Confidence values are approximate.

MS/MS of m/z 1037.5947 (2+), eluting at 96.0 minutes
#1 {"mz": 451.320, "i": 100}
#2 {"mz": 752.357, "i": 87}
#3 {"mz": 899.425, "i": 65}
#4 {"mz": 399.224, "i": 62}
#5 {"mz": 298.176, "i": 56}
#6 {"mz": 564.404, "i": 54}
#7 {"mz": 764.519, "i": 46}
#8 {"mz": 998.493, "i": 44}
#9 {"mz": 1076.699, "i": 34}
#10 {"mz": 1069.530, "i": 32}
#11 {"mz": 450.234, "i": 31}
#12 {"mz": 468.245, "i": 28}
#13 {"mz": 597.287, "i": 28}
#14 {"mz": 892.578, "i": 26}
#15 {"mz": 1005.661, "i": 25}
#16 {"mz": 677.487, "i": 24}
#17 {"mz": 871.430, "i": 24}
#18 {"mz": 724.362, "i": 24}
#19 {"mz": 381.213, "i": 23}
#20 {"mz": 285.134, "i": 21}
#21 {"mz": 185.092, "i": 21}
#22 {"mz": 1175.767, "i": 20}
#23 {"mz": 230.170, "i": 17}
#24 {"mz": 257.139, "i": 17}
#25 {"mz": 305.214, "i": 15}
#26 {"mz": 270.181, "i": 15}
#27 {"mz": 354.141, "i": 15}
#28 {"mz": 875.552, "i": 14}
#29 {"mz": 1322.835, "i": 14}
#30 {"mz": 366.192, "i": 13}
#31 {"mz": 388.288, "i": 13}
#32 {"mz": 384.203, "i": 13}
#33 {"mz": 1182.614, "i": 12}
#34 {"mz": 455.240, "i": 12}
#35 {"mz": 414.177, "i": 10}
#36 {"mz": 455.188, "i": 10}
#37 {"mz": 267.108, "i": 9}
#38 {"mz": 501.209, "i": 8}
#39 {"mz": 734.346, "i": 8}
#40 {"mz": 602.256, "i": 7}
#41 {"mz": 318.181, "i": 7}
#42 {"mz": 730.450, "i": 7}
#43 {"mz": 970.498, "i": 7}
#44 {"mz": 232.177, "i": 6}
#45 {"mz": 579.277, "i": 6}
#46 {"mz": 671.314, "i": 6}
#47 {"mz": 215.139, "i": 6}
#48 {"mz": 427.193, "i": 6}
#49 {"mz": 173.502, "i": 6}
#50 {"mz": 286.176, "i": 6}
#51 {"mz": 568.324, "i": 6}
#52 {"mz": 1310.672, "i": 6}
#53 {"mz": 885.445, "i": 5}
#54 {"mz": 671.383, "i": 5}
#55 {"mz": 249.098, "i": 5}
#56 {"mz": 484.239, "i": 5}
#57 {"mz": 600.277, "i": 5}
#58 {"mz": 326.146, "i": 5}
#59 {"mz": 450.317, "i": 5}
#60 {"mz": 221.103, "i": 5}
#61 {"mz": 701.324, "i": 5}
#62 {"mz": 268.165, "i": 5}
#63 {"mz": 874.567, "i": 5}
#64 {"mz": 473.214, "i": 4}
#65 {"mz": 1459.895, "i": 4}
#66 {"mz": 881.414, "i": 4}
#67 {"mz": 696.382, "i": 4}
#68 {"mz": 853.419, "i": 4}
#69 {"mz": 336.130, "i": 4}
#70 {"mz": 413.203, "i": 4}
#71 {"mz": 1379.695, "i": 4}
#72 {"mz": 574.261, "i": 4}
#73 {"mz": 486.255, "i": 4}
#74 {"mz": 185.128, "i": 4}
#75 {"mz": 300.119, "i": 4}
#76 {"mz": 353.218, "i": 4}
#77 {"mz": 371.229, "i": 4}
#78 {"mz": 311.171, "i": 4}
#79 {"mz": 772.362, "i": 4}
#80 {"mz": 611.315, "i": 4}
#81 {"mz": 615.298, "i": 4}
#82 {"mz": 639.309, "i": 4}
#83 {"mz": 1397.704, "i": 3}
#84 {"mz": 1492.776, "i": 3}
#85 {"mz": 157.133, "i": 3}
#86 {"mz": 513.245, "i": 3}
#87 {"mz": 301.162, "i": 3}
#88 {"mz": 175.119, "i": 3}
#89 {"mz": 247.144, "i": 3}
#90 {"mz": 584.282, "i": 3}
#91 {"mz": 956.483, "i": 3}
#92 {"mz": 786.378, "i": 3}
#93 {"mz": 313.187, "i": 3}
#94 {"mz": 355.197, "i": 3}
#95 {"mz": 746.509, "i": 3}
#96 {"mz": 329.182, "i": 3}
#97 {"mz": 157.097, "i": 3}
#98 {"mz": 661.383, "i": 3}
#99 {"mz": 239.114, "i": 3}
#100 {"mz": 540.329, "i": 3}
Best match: [+42.0106]-AALTSEHFVALQSLLK[+304.2071]
Confidence: almost certain, 99%
PTMs: acetylation on the N-terminus and a TMTpro tag on K16; Precursor error: -2.2 ppm; Intensity explained: 84%; Source protein: COMM domain containing 9 (Commd9, A0ABK0LAQ1); Species: Rattus norvegicus; Precursor neutral mass: 2073.175 Da
Fragment assignments:
157.097 a2
157.133 internal AL-28
185.092 b2
185.128 internal AL
215.139 internal LT
239.114 internal EH-28
247.144 internal FV
249.098 internal EH-18
257.139 internal HF-28
267.108 internal EH
268.165 internal ALT-18
270.181 a3
285.134 internal HF
286.176 internal ALT
298.176 b3
305.214 intact tag
311.171 internal LQS-18
313.187 internal ALQ
318.181 internal FVA
329.182 internal LQS
336.130 internal SEH-18
354.141 internal SEH
371.229 a4
381.213 b4-18
384.203 internal HFV
399.224 b4
414.177 internal EHF
451.320 y1
455.188 internal TSEH
455.240 internal HFVA
468.245 b5-18
486.255 b5
501.209 internal SEHF
513.245 internal EHFV
564.404 y2
597.287 b6-18
615.298 b6
677.487 y3
724.362 a7
730.450 y10^2
734.346 b7-18
746.509 y4-18
752.357 b7
764.519 y4
871.430 a8
874.567 y5-18
875.552 y5-17
881.414 b8-18
892.578 y5
899.425 b8
970.498 a9
998.493 b9
1005.661 y6
1069.530 b10
1076.699 y7
1175.767 y8
1182.614 b11
1310.672 b12
1322.835 y9
1379.695 b13-18
1397.704 b13
1459.895 y10
1492.776 b14-18

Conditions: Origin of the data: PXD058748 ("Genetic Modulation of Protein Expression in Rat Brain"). The sample was obtained from Rattus norvegicus. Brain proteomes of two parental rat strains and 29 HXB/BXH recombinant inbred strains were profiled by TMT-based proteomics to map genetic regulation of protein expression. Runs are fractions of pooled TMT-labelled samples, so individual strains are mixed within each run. Digestion protease: trypsin. Mass spectrometer: Orbitrap Fusion. Fragmentation method: HCD.